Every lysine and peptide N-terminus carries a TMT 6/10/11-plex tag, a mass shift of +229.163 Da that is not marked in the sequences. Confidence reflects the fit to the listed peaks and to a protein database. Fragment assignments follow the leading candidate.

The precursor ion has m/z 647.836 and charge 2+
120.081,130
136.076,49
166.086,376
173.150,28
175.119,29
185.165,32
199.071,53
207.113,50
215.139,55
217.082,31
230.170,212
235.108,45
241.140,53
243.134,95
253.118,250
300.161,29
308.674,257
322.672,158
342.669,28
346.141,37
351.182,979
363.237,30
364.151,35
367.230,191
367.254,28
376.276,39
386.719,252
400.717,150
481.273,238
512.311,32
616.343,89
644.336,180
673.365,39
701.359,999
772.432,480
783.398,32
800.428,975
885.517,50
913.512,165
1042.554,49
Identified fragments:
y1	166.086
y2	253.118
b1	367.230
b2	481.273
b3	644.336
b4	701.359
b4 2+	351.182
b5	800.428
b5 2+	400.717
b6	913.512
b7	1042.554
y2-H2O	235.108
y3-H2O	364.151
b4-NH3 2+	342.669
b5-NH3	783.398
a3	616.343
a4	673.365
a5	772.432
a6	885.517
int. ES-H2O	199.071
int. IE-CO	215.139
int. ES	217.082
int. IE	243.134
imm(F)	120.081
imm(Y)	136.076
intact tag	230.170
Candidate peptides: {"HNYGVIESF": 0.99}
Mods: only the fixed ones; Molecular formula: C57[13C]4H88N13[15N]O17; Monoisotopic mass: 1293.6556 Da

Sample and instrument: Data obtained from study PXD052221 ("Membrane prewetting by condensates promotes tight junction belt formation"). In terms of species, the sample is from Canis lupus familiaris. The peptides result from digestion with trypsin. Measured on Orbitrap Fusion Lumos.